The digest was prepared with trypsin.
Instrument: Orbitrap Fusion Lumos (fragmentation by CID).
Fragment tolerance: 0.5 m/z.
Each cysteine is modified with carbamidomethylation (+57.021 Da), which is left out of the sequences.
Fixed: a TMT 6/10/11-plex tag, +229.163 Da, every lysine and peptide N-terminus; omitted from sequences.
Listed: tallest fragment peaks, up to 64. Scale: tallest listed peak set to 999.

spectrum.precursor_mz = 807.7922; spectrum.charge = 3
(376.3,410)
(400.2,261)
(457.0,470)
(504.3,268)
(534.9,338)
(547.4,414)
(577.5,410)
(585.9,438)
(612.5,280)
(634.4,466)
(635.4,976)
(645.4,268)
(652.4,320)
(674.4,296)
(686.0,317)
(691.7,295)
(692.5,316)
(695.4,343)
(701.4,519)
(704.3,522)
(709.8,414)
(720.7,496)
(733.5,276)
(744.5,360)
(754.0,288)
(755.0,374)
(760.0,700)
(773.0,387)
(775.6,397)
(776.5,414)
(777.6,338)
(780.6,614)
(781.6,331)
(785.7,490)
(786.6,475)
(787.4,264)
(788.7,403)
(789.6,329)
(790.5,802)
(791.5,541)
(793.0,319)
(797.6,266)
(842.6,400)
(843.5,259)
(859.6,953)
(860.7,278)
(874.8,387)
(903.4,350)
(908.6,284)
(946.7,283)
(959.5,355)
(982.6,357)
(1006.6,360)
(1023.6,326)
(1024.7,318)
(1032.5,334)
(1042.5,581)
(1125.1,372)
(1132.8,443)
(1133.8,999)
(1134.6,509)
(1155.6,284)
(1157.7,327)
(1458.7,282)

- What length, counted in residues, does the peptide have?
  Residue count: 15.

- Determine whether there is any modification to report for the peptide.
  No modification to report.

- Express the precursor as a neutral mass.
  2420.355 Da [(m/z − 1.00728) × 3].

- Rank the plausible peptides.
  * EVMDSLKQETQGLQK | 0.99

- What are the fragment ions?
  376.3 y1 +K, 504.3 y2 +Q, 674.4 y4 +GL, 859.6 y11 2+, 982.6 y13 2+ +MD, 704.3 b4, 695.4 b8 2+, 874.8 b11 2+ +ETQ, 959.5 b13 2+ +GL, 1023.6 b14 2+ +Q, 903.4 y6 or b12 2+, 1032.5 y7 or y14 2+